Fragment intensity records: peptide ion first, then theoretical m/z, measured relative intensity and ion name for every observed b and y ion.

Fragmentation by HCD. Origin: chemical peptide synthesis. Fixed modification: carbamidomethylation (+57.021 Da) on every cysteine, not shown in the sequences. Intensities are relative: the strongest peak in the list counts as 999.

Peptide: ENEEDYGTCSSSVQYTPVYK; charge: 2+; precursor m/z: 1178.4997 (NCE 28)
147.113	30	y1
244.093	61	b2
310.176	274	y2
373.135	86	b3
409.245	17	y3
502.178	54	b4
506.297	999	y4
607.345	341	y5
617.205	140	b5
770.408	218	y6
780.268	86	b6
837.290	33	b7
870.401	31	y15++
898.467	313	y7
938.337	31	b8
997.535	109	y8
1084.567	152	y9
1171.599	168	y10
1258.631	171	y11
1418.662	186	y12
1519.710	97	y13
1576.731	236	y14
1739.795	26	y15

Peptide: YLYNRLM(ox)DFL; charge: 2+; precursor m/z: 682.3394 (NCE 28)
132.102	88	y1
277.155	419	b2
279.170	142	y2
485.744	23	b7++
541.233	23	y4
543.258	193	b8++
544.266	28	y8++
616.792	47	b9++
710.362	124	b5
823.446	81	b6
924.461	237	y7
970.482	170	b7
1085.508	312	b8
1087.524	999	y8
1200.608	94	y9
1232.577	107	b9

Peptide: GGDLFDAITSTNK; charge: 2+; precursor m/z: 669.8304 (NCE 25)
115.050	21	b2
147.113	25	y1
230.077	390	b3
261.156	95	y2
343.161	339	b4
362.203	82	y3
449.235	246	y4
490.230	221	b5
498.753	25	y9++
550.283	527	y5
555.295	38	y10++
605.257	73	b6
612.809	5	y11++
641.320	4	y12++
663.367	313	y6
676.294	116	b7
734.404	335	y7
789.378	85	b8
849.431	999	y8
890.425	45	b9
977.457	5	b10
996.500	973	y9
1078.505	3	b11
1109.584	63	y10
1224.611	10	y11

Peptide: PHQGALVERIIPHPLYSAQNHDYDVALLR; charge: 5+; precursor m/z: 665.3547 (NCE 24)
175.119	66	y1
235.119	478	b2
363.178	61	b3
472.324	46	y4
483.609	117	b13+++
494.770	18	b9++
515.960	18	b14+++
551.288	34	y9++
553.654	188	b15+++
571.393	83	y5
607.854	155	b11++
608.009	52	b16+++
625.651	999	y16+++
656.380	94	b12++
671.338	37	y17+++
672.339	26	y11++
686.420	72	y6
703.385	35	b19+++
703.389	35	b7
707.857	29	y12++
724.910	657	b13++
741.399	249	b20+++
751.373	105	y13++
779.078	18	y20+++
832.905	416	y14++
849.483	152	y7
879.782	14	b23+++
889.447	94	y15++
937.973	122	y16++
964.510	128	y8
974.826	14	b26+++
1101.569	16	y9
1214.700	48	b11

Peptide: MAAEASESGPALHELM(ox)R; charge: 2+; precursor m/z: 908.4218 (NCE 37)
175.119	339	y1
203.085	999	b2
274.122	937	b3
322.154	100	y2
403.165	233	b4
435.238	124	y3
474.202	49	b5
491.761	80	y8++
520.271	76	y9++
564.281	212	y4
701.340	253	y5
814.424	102	y6
982.514	130	y8
1039.535	169	y9
1126.567	182	y10
1255.610	90	y11
1342.642	138	y12

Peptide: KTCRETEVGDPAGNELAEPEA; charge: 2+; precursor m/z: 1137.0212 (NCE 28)
219.098	24	y2
316.150	626	y3
445.193	60	y4
758.346	48	b14++
758.357	48	y7
822.868	153	b15++
872.400	34	y8
879.410	244	b16++
905.415	82	b7
914.928	280	b17++
979.450	999	b18++
1004.483	126	b8
1027.976	35	b19++
1061.504	36	b9
1092.497	134	b20++
1097.511	235	y11
1176.531	546	b10
1269.559	28	y13

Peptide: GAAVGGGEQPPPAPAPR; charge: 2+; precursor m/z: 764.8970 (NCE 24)
200.103	119	b3
272.172	51	y2
299.171	95	b4
401.732	42	y8++
440.262	166	y4
511.299	26	y5
587.304	27	y12++
599.278	83	b8
608.352	40	y6
615.815	68	y13++
665.349	104	y14++
700.868	53	y15++
705.404	139	y7
727.337	402	b9
802.457	999	y8
824.390	56	b10
921.442	30	b11
930.516	104	y9
1059.558	41	y10
1089.532	62	b13
1116.580	57	y11
1173.601	61	y12
1230.623	241	y13
1257.622	40	b15

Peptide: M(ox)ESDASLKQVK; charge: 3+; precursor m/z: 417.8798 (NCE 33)
147.113	986	y1
246.181	251	y2
251.671	74	y4++
277.085	167	b2
308.213	218	y5++
351.729	515	y6++
374.240	358	y3
387.248	999	y7++
444.761	378	y8++
479.144	105	b4
488.277	811	y9++
502.335	823	y4
552.798	155	y10++
615.419	387	y5
702.451	386	y6
773.488	206	y7

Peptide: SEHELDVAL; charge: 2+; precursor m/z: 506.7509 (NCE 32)
132.102	602	y1
203.139	307	y2
302.207	6	y3
354.141	153	b3
356.151	44	b6++
405.685	17	b7++
483.183	307	b4
596.267	159	b5
711.294	999	b6
810.363	516	b7
881.400	166	b8